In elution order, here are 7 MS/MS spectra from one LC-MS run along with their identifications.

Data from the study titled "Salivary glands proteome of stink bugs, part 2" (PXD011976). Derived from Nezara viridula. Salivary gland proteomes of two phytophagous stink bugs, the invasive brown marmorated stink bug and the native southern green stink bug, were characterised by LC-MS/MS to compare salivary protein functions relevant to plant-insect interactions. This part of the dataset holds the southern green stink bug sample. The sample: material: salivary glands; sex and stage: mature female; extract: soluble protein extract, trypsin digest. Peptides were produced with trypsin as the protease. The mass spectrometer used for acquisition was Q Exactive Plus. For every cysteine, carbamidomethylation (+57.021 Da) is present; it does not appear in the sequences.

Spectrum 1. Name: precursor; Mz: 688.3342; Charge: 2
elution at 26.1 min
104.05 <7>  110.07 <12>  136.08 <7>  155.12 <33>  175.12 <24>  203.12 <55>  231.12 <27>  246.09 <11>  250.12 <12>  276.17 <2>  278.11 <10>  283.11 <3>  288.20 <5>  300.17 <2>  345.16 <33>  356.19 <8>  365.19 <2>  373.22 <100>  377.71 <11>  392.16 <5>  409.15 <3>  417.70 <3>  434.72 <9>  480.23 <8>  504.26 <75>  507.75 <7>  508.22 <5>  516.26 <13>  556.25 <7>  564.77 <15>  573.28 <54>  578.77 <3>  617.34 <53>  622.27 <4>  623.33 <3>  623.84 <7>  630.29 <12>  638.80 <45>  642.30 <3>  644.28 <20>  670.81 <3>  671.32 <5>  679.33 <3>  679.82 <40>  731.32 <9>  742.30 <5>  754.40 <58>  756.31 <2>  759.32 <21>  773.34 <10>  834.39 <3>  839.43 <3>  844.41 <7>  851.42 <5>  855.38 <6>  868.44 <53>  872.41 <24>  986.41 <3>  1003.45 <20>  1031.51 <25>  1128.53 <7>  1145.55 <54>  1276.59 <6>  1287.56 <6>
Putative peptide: VMNYNHLMPTR, 99%
Fragment matches: imm M 104.05, imm H 110.07, imm Y 136.08, y1 175.12, a2 203.12, b2 231.12, internal MN 246.09, internal NY-CO 250.12, y2 276.17, internal NY 278.11, y5-H2O²⁺ 300.17, b3 345.16, y3-NH3 356.19, internal NHL 365.19, y3 373.22, y6²⁺ 377.71, internal NYN 392.16, internal MNY 409.15, y7²⁺ 434.72, a4 480.23, y4 504.26, y8-NH3²⁺ 507.75, b4 508.22, y8²⁺ 516.26, y9-NH3²⁺ 564.77, y9²⁺ 573.28, y5 617.34, b5 622.27, y10-NH3²⁺ 630.29, y10²⁺ 638.80, parent-H2O²⁺ 679.33, parent-NH3²⁺ 679.82, b6-NH3 742.30, y6 754.40, b6 759.32, a7 844.41, y7-NH3 851.42, b7-NH3 855.38, y7 868.44, b7 872.41, b8-NH3 986.41, b8 1003.45, y8 1031.51, y9-NH3 1128.53, y9 1145.55, y10 1276.59

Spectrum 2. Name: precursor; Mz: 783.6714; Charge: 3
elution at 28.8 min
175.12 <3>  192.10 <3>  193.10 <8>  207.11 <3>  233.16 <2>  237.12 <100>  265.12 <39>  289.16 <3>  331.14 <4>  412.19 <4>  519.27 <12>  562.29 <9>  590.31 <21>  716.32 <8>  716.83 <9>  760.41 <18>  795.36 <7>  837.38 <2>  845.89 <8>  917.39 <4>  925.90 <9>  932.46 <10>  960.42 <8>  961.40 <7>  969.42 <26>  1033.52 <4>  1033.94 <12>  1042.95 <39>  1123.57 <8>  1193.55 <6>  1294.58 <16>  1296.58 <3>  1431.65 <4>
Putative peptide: TYFSCTSAHTCTGDGIAMVNR, 99%
Fragment matches: y1 175.12, a2 237.12, b2 265.12, y2 289.16, b3 412.19, y4 519.27, y5 590.31, y13²⁺ 716.32, y13²⁺ iso1 716.83, y7 760.41, y15²⁺ 795.36, y16-NH3²⁺ 837.38, y16²⁺ 845.89, y17-NH3²⁺ 917.39, y17²⁺ 925.90, y9 932.46, y18-H2O²⁺ 960.42, y18²⁺ 969.42, y10 1033.52, y19-H2O²⁺ 1033.94, y19²⁺ 1042.95, y11 1193.55, y12 1294.58, y13 1431.65

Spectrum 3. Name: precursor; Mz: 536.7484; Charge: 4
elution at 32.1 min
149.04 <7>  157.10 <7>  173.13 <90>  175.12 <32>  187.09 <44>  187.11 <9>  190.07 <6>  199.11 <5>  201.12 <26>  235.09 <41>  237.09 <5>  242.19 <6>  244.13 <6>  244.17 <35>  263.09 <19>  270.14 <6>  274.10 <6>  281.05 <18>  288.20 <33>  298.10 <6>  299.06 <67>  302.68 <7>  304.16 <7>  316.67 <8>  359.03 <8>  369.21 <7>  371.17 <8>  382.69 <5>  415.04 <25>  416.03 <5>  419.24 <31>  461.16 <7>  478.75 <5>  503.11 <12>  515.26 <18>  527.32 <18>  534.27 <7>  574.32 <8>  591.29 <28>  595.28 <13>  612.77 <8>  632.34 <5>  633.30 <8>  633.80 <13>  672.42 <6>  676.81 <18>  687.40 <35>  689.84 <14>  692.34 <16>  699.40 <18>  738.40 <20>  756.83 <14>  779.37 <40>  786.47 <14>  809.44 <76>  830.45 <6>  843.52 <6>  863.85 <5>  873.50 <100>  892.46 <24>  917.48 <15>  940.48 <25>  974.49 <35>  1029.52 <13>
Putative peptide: LKENFCYCHLSTGDMLR, 99%
Fragment matches: y1 175.12, b2 242.19, internal TGD 274.10, y2 288.20, b5²⁺ 316.67, y3 419.24, internal YCH 461.16, y9²⁺ 515.26, y4 534.27, y5 591.29, y10²⁺ 595.28, b5 632.34, y11²⁺ 676.81, y6 692.34, y12²⁺ 756.83, y7 779.37, y8 892.46, y9 1029.52
Apparently also in the isolation window: VGSMNDLLPK (2+, m/z 537.29): b2 157.10, b3 244.13, y2 244.17, y6 699.40, y8 917.48, y9 974.49

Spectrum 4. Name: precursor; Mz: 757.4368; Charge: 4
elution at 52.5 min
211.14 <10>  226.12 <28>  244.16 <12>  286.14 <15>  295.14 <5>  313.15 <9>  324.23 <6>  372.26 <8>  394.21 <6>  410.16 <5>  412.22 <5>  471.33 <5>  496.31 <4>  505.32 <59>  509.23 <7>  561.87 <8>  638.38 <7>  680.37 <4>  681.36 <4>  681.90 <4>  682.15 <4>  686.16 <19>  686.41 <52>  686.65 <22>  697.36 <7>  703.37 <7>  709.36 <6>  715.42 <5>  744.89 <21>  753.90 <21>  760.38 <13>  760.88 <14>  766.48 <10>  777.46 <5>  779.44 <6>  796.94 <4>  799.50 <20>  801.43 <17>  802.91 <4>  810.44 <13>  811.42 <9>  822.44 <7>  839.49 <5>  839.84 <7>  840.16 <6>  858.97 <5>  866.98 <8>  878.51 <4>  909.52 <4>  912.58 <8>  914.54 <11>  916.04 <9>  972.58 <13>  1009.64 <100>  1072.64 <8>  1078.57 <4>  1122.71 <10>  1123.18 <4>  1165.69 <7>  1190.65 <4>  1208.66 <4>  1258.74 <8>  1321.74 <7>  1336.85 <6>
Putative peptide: GLDPQSVSVTVIGGHSGVTIIPLLSQVKPK, 99%
Fragment matches: internal IP 211.14, internal PQ 226.12, y2 244.16, b3 286.14, internal PQS-H2O 295.14, internal PQS 313.15, internal IIP 324.23, y3 372.26, internal PQSV 412.22, y4 471.33, y9-H2O²⁺ 496.31, y9²⁺ 505.32, y10²⁺ 561.87, internal PLLSQV 638.38, y27⁴⁺ 686.16, y6 686.41, b7 697.36, y21³⁺ 715.42, y23³⁺ 777.46, y7 799.50, y25³⁺ 839.49, y8 912.58, y27³⁺ 914.54, y18²⁺ 916.04, y19²⁺ 972.58, y9 1009.64, y21²⁺ 1072.64, y10 1122.71, y23²⁺ 1165.69, y25²⁺ 1258.74, y12 1336.85

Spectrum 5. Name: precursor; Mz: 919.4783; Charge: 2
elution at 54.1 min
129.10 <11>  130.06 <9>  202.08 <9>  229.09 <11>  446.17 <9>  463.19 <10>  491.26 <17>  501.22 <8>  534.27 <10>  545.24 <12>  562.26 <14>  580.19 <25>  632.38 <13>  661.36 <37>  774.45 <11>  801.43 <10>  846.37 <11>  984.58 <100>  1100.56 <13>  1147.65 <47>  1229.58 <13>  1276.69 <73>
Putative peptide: FSNNVEYPLLGLGTWK, 90%
Fragment matches: y1-H2O 129.10, internal SN 202.08, internal NN 229.09, b4-NH3 446.17, b4 463.19, y4 491.26, a5 534.27, b5-NH3 545.24, b5 562.26, y6 661.36, y7 774.45, y9 984.58, y10 1147.65, y11 1276.69

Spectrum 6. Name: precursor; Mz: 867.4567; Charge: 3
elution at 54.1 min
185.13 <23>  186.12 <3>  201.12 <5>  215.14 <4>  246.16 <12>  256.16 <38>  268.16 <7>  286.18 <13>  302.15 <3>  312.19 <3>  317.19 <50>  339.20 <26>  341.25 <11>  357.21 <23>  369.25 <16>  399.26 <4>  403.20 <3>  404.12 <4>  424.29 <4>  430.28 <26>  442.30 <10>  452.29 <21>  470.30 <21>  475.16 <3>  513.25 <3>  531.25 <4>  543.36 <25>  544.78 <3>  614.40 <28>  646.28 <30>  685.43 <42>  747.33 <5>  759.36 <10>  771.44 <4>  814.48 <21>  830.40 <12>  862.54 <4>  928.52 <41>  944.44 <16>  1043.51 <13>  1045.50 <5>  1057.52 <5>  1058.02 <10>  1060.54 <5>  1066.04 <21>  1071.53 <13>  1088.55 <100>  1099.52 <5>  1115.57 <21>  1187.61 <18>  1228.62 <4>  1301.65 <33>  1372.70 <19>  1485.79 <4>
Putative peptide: LAALTPGFTGADIANVCNEAALIAAR, 99%
Fragment matches: b2 185.13, internal LT 215.14, y2 246.16, b3 256.16, internal ALT-H2O 268.16, internal ALT 286.18, internal PGF 302.15, internal LTP 312.19, y3 317.19, a4 341.25, internal AALT 357.21, b4 369.25, internal TPGF 403.20, internal CNE 404.12, y4 430.28, a5 442.30, b5-H2O 452.29, b5 470.30, internal CNEA 475.16, y5 543.36, y10²⁺ 544.78, y6 614.40, y7 685.43, b8 771.44, y8 814.48, y9 928.52, y21-NH3²⁺ 1057.52, y21-NH3²⁺ iso1 1058.02, y21²⁺ 1066.04, y10-NH3 1071.53, y10 1088.55, b12 1115.57, y11 1187.61, y12 1301.65, y13 1372.70, y14 1485.79

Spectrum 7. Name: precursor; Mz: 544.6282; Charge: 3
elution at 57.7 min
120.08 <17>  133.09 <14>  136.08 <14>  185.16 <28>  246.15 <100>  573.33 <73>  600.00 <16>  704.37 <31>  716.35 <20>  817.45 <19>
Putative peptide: VIDSSDVVLMVLDAR, 90%
Fragment matches: a2 185.16, y2 246.15, y5 573.33, y6 704.37, b7 716.35, y7 817.45